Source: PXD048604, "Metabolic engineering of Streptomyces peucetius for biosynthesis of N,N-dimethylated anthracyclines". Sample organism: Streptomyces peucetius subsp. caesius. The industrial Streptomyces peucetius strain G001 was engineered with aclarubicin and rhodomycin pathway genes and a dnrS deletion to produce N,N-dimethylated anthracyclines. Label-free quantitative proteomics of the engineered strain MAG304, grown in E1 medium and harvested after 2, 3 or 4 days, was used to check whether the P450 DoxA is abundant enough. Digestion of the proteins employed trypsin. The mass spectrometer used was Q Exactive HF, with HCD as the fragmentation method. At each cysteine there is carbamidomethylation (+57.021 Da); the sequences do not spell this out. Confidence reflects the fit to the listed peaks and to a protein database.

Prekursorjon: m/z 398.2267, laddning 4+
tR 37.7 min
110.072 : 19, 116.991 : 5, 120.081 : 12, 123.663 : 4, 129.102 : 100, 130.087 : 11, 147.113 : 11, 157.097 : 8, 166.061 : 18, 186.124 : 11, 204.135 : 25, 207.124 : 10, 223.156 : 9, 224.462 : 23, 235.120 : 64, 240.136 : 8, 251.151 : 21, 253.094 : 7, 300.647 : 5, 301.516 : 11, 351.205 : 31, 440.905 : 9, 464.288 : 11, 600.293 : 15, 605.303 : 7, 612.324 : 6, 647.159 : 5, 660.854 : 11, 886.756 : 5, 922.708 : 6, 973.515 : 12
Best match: IGVPHLHDEKIFGK 99%
Calculated monoisotopic mass: 1588.8726 Da
Precursor mass error: +3.2 ppm
Intensity explained: 57%
Bond coverage: 7 of 13
Stretches of unproven order: I1-V3, H5-L6, H7-K10
Peak assignments:
147.113: y1
204.135: y2
351.205: y3
464.288: y4
973.515: y8
612.324: y10^2
660.854: y11^2
440.905: y11^3
129.102: y1-18
130.087: y1-17
186.124: y2-18
600.293: int(PHLHD)
110.072: imm. H
120.081: imm. F